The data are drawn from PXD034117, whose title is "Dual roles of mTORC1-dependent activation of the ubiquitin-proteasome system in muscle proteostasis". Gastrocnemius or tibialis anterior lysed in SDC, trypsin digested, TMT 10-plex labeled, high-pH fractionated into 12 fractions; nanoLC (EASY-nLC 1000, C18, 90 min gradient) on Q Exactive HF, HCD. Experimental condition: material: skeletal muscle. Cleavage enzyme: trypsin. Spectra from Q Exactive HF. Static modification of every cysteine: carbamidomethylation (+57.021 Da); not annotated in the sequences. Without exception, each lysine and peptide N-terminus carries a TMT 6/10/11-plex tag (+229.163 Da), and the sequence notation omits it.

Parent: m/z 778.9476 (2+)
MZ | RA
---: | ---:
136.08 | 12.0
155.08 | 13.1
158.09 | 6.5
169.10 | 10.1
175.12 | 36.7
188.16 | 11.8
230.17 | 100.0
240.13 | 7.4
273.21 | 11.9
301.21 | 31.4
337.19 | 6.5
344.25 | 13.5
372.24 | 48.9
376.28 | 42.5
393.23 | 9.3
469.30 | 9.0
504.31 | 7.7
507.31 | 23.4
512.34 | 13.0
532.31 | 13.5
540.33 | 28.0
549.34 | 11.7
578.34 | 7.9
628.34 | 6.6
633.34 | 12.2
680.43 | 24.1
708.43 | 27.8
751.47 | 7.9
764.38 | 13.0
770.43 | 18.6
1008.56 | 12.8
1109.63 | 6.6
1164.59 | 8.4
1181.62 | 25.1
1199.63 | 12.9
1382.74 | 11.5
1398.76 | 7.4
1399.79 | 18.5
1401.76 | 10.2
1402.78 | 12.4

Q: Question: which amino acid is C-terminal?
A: Lysine, K.

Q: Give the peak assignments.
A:
376.28	y1
578.34	y3
1008.56	y7
393.23	b1
549.34	b2
1181.62	b8
532.31	b2-NH3
1164.59	b8-NH3
770.43	precursor-NH3^2
136.08	immonium Y
230.17	whole tag

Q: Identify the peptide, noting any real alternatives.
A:
- YRPSFVSDK - 95%

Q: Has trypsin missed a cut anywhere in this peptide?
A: No, none.

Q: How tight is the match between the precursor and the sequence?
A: Theory gives m/z 778.9455; the error is then +2.7 ppm.

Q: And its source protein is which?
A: Carboxylesterase 1C (Ces1c, P23953), residues 438 to 446; it is shared, with other genes numbering 1.